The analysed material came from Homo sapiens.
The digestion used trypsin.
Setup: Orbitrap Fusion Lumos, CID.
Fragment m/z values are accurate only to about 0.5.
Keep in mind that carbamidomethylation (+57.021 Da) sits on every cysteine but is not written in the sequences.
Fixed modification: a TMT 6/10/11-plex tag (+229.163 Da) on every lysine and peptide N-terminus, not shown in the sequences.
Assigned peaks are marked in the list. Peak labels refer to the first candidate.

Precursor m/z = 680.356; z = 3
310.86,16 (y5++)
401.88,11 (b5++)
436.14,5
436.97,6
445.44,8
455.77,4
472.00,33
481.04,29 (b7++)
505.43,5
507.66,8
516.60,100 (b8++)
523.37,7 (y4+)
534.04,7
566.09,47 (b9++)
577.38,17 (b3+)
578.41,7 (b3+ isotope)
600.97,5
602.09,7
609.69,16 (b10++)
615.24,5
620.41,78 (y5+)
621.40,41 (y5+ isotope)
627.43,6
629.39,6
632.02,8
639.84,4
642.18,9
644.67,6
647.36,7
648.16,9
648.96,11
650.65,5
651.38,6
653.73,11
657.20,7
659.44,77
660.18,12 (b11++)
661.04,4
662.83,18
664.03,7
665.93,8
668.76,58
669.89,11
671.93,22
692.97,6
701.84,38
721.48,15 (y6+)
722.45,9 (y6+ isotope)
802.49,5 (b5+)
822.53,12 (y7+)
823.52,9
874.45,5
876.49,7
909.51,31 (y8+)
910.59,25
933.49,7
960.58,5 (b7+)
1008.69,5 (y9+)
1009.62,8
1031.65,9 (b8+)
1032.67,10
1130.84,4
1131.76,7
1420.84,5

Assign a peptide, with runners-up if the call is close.
LSM(+15.99)PQSAAVSTTPPHNR
Confidence in the match: confident

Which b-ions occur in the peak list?
b3, b5, b7, b8, b9, b10 and b11.

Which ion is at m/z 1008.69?
The m/z 1008.69 peak is y9+, meaning the last 9 residues (VSTTPPHNR), charge 1+.

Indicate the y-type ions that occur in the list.
y4, y5, y6, y7, y8 and y9.

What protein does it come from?
Ral GTPase-activating protein subunit beta (RALGAPB, Q86X10), residues 368 to 384.